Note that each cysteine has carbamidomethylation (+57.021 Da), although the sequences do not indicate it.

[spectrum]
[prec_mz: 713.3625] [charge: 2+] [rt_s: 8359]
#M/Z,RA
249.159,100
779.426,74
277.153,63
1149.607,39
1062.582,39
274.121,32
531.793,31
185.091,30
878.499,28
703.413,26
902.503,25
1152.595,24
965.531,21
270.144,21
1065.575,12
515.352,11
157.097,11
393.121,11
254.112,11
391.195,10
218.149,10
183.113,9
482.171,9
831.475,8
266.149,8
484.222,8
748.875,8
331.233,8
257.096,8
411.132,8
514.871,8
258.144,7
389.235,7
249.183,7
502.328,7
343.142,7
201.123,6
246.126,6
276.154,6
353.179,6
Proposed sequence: ICSYAQGMALIAK
Estimated confidence: almost certain
Modifications: only the fixed ones | Formula: C62H104N16O18S2 | Monoisotopic mass: 1424.7156 Da | Cleavages seen: 8 of 12 | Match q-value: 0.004
Peak labels: y2-NH3 = 201.12, y2 = 218.15, a2 = 246.13, b2 = 274.12, y3 = 331.23, b3-H2O = 343.14, internal-CSY-H2O = 393.12, internal-CSY = 411.13, internal-CSYA = 482.17, y5 = 515.35, y7 = 703.41, y8 = 831.48, y9 = 902.50, y10 = 1065.58, y11 = 1152.60
Looks chimeric with: YLSPSVGGYLIEK (2+, m/z 713.38): y2 = 276.15, b2 = 277.15, y3 = 389.24, y7 = 779.43, y8 = 878.50, y9 = 965.53, y10 = 1062.58, y11 = 1149.61

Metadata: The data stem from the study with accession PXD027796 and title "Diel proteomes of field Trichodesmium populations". Hand-picked colonies rinsed in filtered seawater, collected on 0.2 µm filters and flash frozen; SDS protein extraction, tube-gel trypsin digestion; 4 h C18 nanoLC gradient on a Q Exactive HF, MS1 m/z 380-1280, data-dependent acquisition. Experimental condition: organism: Trichodesmium; material: colonies of mixed morphology; setting: open ocean surface, subtropical Atlantic; extract: SDS protein extract, tryptic digest. Cleavage enzyme: trypsin. The experiment used Q Exactive HF as its mass spectrometer.